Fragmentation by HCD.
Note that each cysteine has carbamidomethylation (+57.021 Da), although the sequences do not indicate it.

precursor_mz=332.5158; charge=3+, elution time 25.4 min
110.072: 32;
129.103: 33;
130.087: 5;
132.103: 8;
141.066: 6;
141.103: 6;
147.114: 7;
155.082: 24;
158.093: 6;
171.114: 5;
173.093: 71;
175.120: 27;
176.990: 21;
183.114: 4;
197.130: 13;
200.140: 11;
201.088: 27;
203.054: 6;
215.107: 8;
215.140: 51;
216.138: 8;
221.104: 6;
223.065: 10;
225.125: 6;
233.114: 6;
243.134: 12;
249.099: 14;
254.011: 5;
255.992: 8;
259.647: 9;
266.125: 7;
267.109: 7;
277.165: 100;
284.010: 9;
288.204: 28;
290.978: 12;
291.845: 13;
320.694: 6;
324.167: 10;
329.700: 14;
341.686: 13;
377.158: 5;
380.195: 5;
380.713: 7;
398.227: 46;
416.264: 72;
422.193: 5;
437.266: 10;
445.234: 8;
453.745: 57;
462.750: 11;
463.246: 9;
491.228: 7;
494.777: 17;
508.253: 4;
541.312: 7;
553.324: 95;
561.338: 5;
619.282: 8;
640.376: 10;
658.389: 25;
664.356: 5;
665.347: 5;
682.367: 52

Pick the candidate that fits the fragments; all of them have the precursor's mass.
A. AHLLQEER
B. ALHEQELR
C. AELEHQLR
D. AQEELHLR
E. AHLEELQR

C, that is, AELEHQLR. Matched ions (b and y): 2 for A, 3 for B, 10 for C, 3 for D and 3 for E.

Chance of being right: 0.99
Annotated peaks: y4^2+ 277.165, y4 553.324, y3 416.264, a2 173.093, y7-H2O^2+ 453.745, y5 682.367, EL-CO internal 215.140, y6^2+ 398.227, immonium H 110.072, y2 288.204, b2 201.088, y1 175.120, EH-H2O internal 249.099, y5^2+ 341.686, EL internal 243.134, y7^2+ 462.750, EH internal 267.109, HQ internal 266.125, y1-NH3 158.093, EL-H2O internal 225.125, LEH internal 380.195, y5-H2O 664.356, LEHQ internal 508.253